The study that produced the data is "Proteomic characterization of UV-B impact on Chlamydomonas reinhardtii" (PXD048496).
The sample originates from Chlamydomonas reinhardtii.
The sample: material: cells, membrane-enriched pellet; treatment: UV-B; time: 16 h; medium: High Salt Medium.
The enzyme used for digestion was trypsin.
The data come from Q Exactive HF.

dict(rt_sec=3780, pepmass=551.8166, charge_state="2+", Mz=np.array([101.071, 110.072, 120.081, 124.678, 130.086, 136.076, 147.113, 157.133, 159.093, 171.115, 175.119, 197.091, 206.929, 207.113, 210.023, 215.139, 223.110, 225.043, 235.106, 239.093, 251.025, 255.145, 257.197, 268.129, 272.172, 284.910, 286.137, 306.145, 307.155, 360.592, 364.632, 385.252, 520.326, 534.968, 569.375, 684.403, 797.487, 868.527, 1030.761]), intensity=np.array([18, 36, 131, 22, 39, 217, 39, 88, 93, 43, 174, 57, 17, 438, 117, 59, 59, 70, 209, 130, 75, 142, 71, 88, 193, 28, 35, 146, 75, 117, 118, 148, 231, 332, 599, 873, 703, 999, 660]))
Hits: {"AYALDALLPR": 0.99}
Explained intensity: 63%
Backbone bonds with an ion: 7 of 9
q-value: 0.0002
From protein: Uncharacterized protein (CHLRE_02g144005v5, A0A2K3E3X9)
Observed mass: 1101.619 Da
Labelled peaks:
| m/z | ion |
|---|---|
| 136.076 | imm(Y) |
| 175.119 | y1 |
| 207.113 | a2 |
| 235.106 | b2 |
| 255.145 | y2-NH3 |
| 272.172 | y2 |
| 306.145 | b3 |
| 385.252 | y3 |
| 569.375 | y5 |
| 684.403 | y6 |
| 797.487 | y7 |
| 868.527 | y8 |